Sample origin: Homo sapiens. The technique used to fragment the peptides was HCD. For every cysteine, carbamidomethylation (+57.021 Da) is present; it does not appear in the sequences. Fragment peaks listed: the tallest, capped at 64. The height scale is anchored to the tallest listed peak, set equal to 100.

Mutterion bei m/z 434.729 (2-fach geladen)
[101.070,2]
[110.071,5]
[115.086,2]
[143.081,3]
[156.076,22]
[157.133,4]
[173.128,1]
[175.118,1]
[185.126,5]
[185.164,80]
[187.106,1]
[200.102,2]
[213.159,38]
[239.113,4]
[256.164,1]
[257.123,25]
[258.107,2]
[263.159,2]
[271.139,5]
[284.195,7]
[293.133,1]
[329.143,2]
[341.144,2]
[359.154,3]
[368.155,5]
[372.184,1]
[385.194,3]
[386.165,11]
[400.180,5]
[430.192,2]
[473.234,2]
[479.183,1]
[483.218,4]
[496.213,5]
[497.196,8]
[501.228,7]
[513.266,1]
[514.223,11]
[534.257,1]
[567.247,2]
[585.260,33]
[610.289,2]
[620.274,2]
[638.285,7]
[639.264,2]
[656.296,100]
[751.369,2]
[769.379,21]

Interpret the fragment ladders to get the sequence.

With a charge of 2+, the precursor at m/z 434.729 amounts to 867.443 Da as a neutral molecule.

The y ladder begins at 19.018 (water plus a proton) and is read from the C-terminus:
y1 156.076: +137.058 = H
y2 257.123: +101.047 = T
y3 386.165: +129.042 = E
y4 514.223: +128.058 = Q
y5 585.260: +71.037 = A
y6 656.296: +71.036 = A
y7 769.379: +113.083 = L/I
From the final y ion to the whole peptide (MH+): 99.07 = V

b ions, from the N-terminus, starting at a proton (1.007):
b2 213.159: +212.152 = a gap that fits L/I + V (order open)
b3 284.195: +71.036 = A

Assigned peptide VLAAQETH, theoretical mass 867.445 Da. The masses do not tell L from I, so that choice is not read from the ladders.

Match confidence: 0.99
Peak annotations:
m/z 656.296: y6
m/z 185.164: a2
m/z 213.159: b2
m/z 585.260: y5
m/z 257.123: y2
m/z 156.076: y1
m/z 769.379: y7
m/z 514.223: y4
m/z 386.165: y3
m/z 497.196: y4-NH3
m/z 638.285: y6-H2O
m/z 284.195: b3
m/z 185.126: internal LA
m/z 496.213: y4-H2O
m/z 368.155: y3-H2O
m/z 271.139: internal AAQ
m/z 110.071: H immonium
m/z 400.180: internal AAQE
m/z 157.133: internal LA-CO
m/z 239.113: y2-H2O
m/z 385.194: y7^2
m/z 359.154: internal QET
m/z 143.081: internal AA
m/z 101.070: Q immonium
m/z 258.107: internal QE
m/z 200.102: internal AQ
m/z 639.264: y6-NH3
m/z 341.144: internal QET-H2O
m/z 430.192: internal AQET
m/z 115.086: internal AA-CO
m/z 751.369: y7-H2O
m/z 329.143: internal AQE
m/z 567.247: y5-H2O
m/z 256.164: internal LAA
m/z 293.133: y5^2